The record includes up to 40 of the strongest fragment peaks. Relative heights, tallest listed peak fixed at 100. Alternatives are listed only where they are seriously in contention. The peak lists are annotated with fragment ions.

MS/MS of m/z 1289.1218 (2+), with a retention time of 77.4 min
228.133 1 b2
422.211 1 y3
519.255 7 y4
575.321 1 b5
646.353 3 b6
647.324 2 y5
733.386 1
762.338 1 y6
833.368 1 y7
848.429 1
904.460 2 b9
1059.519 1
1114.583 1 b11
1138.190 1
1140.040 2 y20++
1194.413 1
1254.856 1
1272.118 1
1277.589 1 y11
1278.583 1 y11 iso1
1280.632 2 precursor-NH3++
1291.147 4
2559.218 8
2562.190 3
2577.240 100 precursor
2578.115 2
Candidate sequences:
1. NLAYIANSGPLWQNTTADQPGW(diox)K | high, 85%
2. something unlisted | very low, 15%
Calculated monoisotopic mass: 2576.2296 Da
Mass error: -0.2 ppm
Explained intensity: 83%
Backbone bonds with an ion: 12 of 22
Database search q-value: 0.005
Protein match: Tail fiber protein (A0A6M4B7C7)
Measured neutral mass: 2576.229 Da
Order taken from the database: N1-L2, Y4-I5, N7-G9, P10-L11, Q13-T16, G21-K23

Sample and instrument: Proteins extracted in SDT buffer at 95°C, FASP digestion with trypsin, peptides extracted with formic acid/acetonitrile into PEG-preloaded vials; nanoLC (RSLC, 2-column, 108 min) DDA on timsTOF HT. Proteins were subjected to digestion with trypsin. Instrument = timsTOF HT.